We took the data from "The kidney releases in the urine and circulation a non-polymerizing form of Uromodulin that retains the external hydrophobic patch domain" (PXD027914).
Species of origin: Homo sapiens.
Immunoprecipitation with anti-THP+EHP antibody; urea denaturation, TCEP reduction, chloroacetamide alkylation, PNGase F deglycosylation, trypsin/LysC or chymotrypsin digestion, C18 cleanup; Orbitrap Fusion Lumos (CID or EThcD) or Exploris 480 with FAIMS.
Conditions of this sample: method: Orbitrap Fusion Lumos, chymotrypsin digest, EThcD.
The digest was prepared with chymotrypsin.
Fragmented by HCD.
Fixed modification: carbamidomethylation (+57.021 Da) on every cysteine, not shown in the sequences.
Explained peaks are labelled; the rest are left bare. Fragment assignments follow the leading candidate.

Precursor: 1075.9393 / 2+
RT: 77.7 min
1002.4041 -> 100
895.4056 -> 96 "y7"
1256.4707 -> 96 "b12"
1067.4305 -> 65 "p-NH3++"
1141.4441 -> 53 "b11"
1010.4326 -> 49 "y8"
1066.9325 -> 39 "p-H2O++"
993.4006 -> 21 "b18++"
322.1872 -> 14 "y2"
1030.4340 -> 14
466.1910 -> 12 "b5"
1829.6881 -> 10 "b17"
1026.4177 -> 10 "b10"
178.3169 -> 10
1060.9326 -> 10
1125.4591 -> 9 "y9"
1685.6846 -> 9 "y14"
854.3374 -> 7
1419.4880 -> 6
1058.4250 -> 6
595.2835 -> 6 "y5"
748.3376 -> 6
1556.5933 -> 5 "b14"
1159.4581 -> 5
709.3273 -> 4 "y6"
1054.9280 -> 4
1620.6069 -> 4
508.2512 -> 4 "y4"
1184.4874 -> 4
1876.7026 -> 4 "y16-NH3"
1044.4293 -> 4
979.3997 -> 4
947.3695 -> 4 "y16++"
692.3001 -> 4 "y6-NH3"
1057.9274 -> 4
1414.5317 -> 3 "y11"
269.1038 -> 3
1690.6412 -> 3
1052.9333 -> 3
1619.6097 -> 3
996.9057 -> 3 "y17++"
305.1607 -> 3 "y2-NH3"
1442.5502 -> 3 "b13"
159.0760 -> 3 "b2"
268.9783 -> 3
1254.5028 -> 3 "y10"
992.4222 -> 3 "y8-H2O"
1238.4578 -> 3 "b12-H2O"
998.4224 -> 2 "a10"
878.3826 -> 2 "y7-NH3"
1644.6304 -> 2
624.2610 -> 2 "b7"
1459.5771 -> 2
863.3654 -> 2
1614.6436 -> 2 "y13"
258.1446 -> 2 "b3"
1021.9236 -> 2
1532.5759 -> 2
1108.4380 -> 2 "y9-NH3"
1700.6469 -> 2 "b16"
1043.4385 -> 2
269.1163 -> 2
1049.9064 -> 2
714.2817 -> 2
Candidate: SAVGEASICEDDWNSGERF with a sodium ion in place of a proton (+21.982 Da) (unlocalised)
Reliability: strong
Protein's organism: Homo sapiens